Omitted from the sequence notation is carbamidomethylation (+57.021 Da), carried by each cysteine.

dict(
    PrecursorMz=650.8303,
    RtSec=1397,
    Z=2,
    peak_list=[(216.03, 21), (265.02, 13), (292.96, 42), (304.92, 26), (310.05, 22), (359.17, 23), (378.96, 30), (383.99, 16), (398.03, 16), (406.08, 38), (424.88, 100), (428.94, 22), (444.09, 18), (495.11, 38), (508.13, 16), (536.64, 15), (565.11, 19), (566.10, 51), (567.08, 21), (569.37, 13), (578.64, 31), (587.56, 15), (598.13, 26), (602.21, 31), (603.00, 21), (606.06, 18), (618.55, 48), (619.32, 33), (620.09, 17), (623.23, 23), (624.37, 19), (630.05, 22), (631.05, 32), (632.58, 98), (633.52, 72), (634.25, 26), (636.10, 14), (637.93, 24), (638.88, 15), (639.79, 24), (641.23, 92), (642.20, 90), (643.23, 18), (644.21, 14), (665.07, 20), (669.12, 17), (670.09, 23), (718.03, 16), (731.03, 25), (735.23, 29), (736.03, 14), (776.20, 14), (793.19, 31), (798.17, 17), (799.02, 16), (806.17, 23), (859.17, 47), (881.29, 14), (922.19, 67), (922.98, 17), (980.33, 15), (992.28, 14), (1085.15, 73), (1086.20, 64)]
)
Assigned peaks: 310.05 y2, 495.11 y4, 566.10 y5, 665.07 y6, 793.19 y7, 922.19 y8, 1085.15 y9, 216.03 b2, 378.96 b3, 508.13 b4, 636.10 b5, 735.23 b6, 806.17 b7, 776.20 y7-NH3, 567.08 y5 13C, 736.03 b6 13C
Matches:
1) SKYEQVAGQYK - 98%
Modifications: none
Elemental formula: C58H89N15O19
Theoretical neutral mass: 1299.6459 Da
Precursor mass error: +0.1 ppm
Matched intensity: 25%
Bonds covered: 7 of 10
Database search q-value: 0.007
Residues the ladder does not order: S1-K2, G8-Q9, Y10-K11

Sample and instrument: Protein digestion was performed with trypsin. Fragmented by CID. Low-resolution MS/MS; allow 0.5 m/z on fragment masses.